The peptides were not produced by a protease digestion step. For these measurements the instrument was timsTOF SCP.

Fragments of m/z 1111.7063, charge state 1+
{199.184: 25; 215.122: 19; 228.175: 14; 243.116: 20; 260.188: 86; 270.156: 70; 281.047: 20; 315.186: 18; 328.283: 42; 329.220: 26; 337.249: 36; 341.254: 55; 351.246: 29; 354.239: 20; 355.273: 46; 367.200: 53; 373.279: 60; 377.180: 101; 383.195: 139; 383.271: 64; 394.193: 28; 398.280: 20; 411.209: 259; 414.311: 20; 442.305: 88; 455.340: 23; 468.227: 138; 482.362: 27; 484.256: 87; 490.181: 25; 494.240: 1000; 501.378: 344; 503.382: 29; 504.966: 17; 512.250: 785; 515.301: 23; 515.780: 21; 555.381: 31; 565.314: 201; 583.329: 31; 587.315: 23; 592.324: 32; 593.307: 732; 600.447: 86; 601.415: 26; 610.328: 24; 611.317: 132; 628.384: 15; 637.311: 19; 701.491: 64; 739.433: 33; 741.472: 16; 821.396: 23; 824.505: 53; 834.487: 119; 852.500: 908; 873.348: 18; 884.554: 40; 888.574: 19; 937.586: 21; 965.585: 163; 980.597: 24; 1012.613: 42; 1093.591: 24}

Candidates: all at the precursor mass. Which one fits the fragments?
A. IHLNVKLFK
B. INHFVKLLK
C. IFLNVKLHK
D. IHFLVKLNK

The answer is B, INHFVKLLK. For the b and y ions, the match counts are 1 for A, 10 for B, 1 for C and 2 for D.

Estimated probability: 99%
Assigned peaks: 260.188 is y2, 341.254 is internal VKL, 355.273 is y3-H2O, 373.279 is y3, 484.256 is a4, 494.240 is b4-H2O, 501.378 is y4, 512.250 is b4, 583.329 is a5, 593.307 is b5-H2O, 600.447 is y5, 611.317 is b5, 739.433 is b6, 824.505 is a7, 834.487 is b7-H2O, 852.500 is b7, 884.554 is y7, 937.586 is a8, 965.585 is b8